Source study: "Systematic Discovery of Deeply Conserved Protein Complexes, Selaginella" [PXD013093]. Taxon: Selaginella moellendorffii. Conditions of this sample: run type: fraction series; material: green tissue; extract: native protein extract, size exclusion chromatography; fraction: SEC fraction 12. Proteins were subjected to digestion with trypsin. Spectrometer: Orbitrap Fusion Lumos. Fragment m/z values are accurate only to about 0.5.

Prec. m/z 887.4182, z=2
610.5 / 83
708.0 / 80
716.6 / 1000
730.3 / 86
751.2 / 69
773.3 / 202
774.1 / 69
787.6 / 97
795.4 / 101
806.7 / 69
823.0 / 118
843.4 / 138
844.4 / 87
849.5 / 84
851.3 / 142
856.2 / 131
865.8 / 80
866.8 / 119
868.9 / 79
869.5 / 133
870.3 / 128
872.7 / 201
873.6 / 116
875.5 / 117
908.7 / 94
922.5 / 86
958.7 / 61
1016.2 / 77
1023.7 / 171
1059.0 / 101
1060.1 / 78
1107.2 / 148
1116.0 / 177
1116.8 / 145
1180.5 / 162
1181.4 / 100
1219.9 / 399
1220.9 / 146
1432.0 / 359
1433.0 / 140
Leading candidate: GGDLPDPVDLNGNFTDK
Confidence: 90%
PTMs: none; Cleavages seen: 6 of 16; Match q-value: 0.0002; Observed mass: 1772.822 Da; Order taken from the database: G1-D3, P5-D6, P7-V8, N11-K17
Ions assigned: 610.5: y11^2, 716.6: y13^2, 773.3: y14^2, 795.4: y7, 866.8: b9, 908.7: y8, 1023.7: y9, 1219.9: y11, 1220.9: y11 iso1, 1432.0: y13, 1433.0: y13 iso1